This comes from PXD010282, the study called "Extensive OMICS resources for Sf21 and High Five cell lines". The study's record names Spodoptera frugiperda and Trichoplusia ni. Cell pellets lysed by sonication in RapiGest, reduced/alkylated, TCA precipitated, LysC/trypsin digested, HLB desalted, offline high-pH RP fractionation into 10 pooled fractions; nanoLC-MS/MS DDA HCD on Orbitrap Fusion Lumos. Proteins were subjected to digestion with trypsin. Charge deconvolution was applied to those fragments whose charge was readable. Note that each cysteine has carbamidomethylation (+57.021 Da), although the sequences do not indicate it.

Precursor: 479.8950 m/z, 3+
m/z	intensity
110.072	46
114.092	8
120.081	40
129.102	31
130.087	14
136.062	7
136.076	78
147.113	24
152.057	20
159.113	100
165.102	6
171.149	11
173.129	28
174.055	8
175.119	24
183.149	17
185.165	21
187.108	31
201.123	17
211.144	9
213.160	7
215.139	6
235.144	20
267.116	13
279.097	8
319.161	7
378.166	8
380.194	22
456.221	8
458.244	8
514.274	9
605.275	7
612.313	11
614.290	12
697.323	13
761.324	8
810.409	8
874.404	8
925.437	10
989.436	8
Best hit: SVVYDLM[Oxidation]ASHGDK
How sure: 99%
PTMs: oxidation on M7
Molecular formula: C61H96N16O22S
Mass error: +1.8 ppm
Explained intensity: 57%
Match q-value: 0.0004
Neutral mass: 1436.663 Da
Ion assignments: H immonium = 110.072 | y(1)-H2O = 129.102 | y(1)-NH3 = 130.087 | Y immonium = 136.076 | y(1) = 147.113 | a(2) = 159.113 | b(2) = 187.108 | int(YD) = 279.097 | y(3) = 319.161 | int(VYD) = 378.166 | y(4) = 456.221 | y(6) = 614.290 | y(7)-CH4SO = 697.323 | y(7) = 761.324 | y(8)-CH4SO = 810.409 | y(8) = 874.404 | y(9)-CH4SO = 925.437 | y(9) = 989.436